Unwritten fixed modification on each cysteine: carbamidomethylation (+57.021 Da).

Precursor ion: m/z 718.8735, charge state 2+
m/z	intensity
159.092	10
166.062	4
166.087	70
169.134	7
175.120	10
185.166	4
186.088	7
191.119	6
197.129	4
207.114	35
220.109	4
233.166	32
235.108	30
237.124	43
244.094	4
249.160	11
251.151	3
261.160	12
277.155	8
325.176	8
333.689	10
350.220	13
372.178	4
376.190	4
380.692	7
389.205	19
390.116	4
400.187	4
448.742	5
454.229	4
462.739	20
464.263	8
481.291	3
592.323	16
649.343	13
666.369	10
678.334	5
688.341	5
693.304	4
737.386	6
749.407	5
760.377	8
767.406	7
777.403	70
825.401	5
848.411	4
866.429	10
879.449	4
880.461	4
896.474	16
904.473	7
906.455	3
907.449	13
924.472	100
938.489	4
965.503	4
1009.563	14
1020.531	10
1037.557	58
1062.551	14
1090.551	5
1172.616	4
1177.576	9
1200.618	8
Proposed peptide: VHLNQGQFLYAF
P(correct): 0.99
Lower-ranked matches: none found
Modifications: none
Monoisotopic mass: 1435.7248 Da
Explained intensity: 78%
Bonds covered: 9 of 11
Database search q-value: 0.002
Peptide ends: one end was not made by the enzyme
Order not shown by the fragments: V1-L3
Matched peaks: 166.087 = y1 | 186.088 = int(QG) | 207.114 = int(YA-CO) | 233.166 = int(FL-CO) | 235.108 = int(YA) | 237.124 = y2 | 249.160 = int(LY-CO) | 251.151 = int(HL) | 261.160 = int(FL) | 277.155 = int(LY) | 325.176 = b6^2+ | 350.220 = b3 | 380.692 = b7-NH3^2+ | 389.205 = b7^2+ | 400.187 = y3 | 454.229 = b8-NH3^2+ | 462.739 = b8^2+ | 464.263 = b4 | 592.323 = b5 | 649.343 = b6 | 749.407 = a7 | 760.377 = b7-NH3 | 777.403 = b7 | 896.474 = a8 | 906.455 = b8-H2O | 907.449 = b8-NH3 | 924.472 = b8 | 1009.563 = a9 | 1020.531 = b9-NH3 | 1037.557 = b9 | 1200.618 = b10

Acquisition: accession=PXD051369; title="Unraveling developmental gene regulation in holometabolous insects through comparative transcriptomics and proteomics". Species: Bombyx mori. Experimental condition: material: whole animal; time: pupa, day 3 post-pupation; stage: pupa. The protease here was trypsin. Spectra were recorded on Orbitrap Exploris 480 using HCD fragmentation.